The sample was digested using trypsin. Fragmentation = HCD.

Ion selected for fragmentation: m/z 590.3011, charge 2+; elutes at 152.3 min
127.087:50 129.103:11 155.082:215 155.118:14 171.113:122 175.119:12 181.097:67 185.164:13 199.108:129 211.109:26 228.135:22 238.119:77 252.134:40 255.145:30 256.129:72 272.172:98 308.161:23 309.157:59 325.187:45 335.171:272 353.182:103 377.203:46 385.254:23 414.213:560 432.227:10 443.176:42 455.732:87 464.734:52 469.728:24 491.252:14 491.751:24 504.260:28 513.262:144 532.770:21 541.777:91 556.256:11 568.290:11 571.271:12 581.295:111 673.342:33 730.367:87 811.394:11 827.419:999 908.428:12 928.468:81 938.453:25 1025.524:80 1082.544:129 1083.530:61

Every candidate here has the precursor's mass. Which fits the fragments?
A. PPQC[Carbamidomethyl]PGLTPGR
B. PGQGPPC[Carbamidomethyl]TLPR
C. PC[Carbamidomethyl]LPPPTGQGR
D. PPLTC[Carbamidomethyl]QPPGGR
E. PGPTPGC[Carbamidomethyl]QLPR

E, that is, PGPTPGC[Carbamidomethyl]QLPR. The number of matched b and y ions is 3 for A, 9 for B, 4 for C, 3 for D and 17 for E.

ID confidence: almost certain
Matched peaks:
y1: 175.119
y2: 272.172
y3: 385.254
y5: 673.342
y6: 730.367
y7: 827.419
y7^2: 414.213
y8: 928.468
y8^2: 464.734
y9: 1025.524
y9^2: 513.262
y10: 1082.544
y10^2: 541.777
b2: 155.082
b3: 252.134
b4: 353.182
b9: 908.428
y2-NH3: 255.145
y8-H2O^2: 455.732
y9-H2O^2: 504.260
y10-H2O^2: 532.770
b4-H2O: 335.171
b5-H2O: 432.227
a2: 127.087
a4: 325.187
parent-H2O^2: 581.295
int. PT-CO: 171.113
int. PT-H2O: 181.097
int. PT: 199.108
int. GPT-H2O: 238.119
int. GPT: 256.129
int. PGC[Carbamidomethyl]QL: 556.256